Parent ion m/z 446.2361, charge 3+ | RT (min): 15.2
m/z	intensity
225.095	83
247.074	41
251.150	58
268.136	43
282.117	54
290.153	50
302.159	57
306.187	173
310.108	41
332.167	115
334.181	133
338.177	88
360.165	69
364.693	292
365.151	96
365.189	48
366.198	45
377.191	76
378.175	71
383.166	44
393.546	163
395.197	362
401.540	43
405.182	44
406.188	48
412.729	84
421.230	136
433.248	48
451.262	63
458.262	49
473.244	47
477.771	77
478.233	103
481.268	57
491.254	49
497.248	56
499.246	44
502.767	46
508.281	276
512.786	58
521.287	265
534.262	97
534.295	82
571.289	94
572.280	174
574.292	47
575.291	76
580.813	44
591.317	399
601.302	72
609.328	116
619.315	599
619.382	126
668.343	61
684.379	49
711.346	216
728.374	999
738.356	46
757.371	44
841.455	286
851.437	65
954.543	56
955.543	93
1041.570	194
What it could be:
- TGHSLLHT(-18.01)LYGR (strong, 90%)
PTMs: dehydration on T8 | Molecular formula: C60H93N19O16 | Matched intensity: 62% | Backbone bonds with an ion: 8 of 11
Peak annotations:
225.095	83	int(HS)
247.074	41	?
251.150	58	?
268.136	43	a3
282.117	54	int(GHS)
290.153	50	?
302.159	57	?
306.187	173	?
310.108	41	?
332.167	115	?
334.181	133	int(LHT(-18.01))
338.177	88	int(HSL)
360.165	69	?
364.693	292	y6++
365.151	96	b4-H2O
365.189	48	?
366.198	45	?
377.191	76	y3-H2O
378.175	71	y3-NH3
383.166	44	b4
393.546	163	y10+++
395.197	362	y3
401.540	43	?
405.182	44	?
406.188	48	?
412.729	84	?
421.230	136	y7++
433.248	48	?
451.262	63	int(HSLL)
458.262	49	?
473.244	47	?
477.771	77	y8++
478.233	103	b5-H2O
481.268	57	?
491.254	49	y4-NH3
497.248	56	int(HT(-18.01)LY)
499.246	44	?
502.767	46	?
508.281	276	y4
512.786	58	?
521.287	265	y9++
534.262	97	?
534.295	82	?
571.289	94	?
572.280	174	?
574.292	47	y5-NH3
575.291	76	?
580.813	44	y10-H2O++
591.317	399	y5
601.302	72	?
609.328	116	b6
619.315	599	?
619.382	126	?
668.343	61	?
684.379	49	?
711.346	216	y6-NH3
728.374	999	y6
738.356	46	?
757.371	44	?
841.455	286	y7
851.437	65	?
954.543	56	y8
955.543	93	?
1041.570	194	y9

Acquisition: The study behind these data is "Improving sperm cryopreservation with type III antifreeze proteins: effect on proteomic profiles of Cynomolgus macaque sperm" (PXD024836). Experimental condition: organism: Macaca fascicularis; material: sperm. The protein sample was treated with trypsin for digestion. MS/MS acquired on timsTOF Pro.